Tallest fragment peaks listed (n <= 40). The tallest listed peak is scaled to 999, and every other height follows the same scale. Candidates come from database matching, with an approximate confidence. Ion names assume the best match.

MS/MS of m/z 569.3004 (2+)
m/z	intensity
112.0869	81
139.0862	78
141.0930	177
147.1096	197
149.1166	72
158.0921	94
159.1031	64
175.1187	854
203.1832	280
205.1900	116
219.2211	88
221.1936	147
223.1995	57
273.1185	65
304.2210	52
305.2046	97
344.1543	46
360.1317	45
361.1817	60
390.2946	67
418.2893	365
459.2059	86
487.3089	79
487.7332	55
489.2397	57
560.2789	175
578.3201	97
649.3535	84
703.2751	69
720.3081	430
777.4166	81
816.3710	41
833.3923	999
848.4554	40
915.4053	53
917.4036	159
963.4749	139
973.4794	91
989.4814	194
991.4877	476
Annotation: {"175.1187": "y1 +R", "361.1817": "y3 +AD", "489.2397": "y4 +Q", "560.2789": "y5 +A", "720.3081": "y6 +C(cam)", "418.2893": "b1 +(itraq8)-L", "578.3201": "b2 +C(cam)", "649.3535": "b3 +A", "777.4166": "b4 +Q", "848.4554": "b5 +A", "963.4749": "b6 +D", "158.0921": "y1-NH3", "273.1185": "y2-NH3", "344.1543": "y3-NH3", "703.2751": "y6-NH3", "390.2946": "a1", "360.1317": "C(cam)AQ internal", "112.0869": "imm(R-NH3)"}
Candidates:
  (itraq8)-LC(cam)AQADR | 0.99
Mods: an iTRAQ 8-plex tag on the N-terminus and carbamidomethylation on C2
Precursor error: -4.6 ppm
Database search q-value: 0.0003
Protein: Uncharacterized protein (C7M84_006141, A0A3R7PS80)
Organism: Penaeus vannamei

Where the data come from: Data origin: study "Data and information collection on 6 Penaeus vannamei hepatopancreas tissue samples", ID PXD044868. Sample source (organism): Penaeus vannamei. Protein cleavage by trypsin. What were the spectra measured on? Q Exactive HF.